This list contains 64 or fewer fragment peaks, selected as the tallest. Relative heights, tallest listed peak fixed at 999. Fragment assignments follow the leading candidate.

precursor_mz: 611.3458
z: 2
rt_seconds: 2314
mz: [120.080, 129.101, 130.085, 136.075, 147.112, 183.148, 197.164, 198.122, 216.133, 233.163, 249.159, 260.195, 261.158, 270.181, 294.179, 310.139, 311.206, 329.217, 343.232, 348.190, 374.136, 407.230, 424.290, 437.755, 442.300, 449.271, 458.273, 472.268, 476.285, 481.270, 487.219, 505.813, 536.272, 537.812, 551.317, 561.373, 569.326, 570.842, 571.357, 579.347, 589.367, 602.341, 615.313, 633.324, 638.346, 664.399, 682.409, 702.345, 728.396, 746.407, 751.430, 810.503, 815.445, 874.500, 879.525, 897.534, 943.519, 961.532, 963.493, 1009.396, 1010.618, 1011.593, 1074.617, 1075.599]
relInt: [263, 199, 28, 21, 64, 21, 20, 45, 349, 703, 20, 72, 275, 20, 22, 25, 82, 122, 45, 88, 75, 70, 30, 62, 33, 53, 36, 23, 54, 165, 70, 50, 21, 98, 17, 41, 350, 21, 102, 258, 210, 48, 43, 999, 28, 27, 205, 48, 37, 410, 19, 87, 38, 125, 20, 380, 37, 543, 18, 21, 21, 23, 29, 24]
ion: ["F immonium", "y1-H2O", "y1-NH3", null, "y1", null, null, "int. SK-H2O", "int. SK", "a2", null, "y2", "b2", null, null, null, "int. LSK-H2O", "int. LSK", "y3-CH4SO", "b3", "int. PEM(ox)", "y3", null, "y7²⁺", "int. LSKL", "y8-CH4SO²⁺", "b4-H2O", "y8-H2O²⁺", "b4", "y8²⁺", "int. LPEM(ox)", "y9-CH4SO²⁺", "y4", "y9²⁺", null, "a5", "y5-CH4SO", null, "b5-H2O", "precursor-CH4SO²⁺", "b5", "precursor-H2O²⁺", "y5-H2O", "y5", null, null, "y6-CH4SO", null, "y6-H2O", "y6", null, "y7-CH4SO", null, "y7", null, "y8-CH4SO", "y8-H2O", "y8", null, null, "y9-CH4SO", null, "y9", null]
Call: FLSKLPEM(ox)LK (99%)
Elemental formula: C57H96N12O15S
Error: -5.6 ppm
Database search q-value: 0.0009
Source protein: Glutathione S-transferase class-mu 26 kDa isozyme (P08515)
Position in protein: 122-131
Precursor neutral mass: 1220.677 Da

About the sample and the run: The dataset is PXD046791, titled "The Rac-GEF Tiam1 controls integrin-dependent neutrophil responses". Species: Mus musculus. Sample conditions: material: neutrophils; treatment: fMLP; bait GST-Rac1-G15A; extract: GST-Rac1-G15A pull-down, high-pH reversed-phase fractions. The sample was digested using trypsin. Instrument = Orbitrap Fusion Lumos; fragmentation = HCD.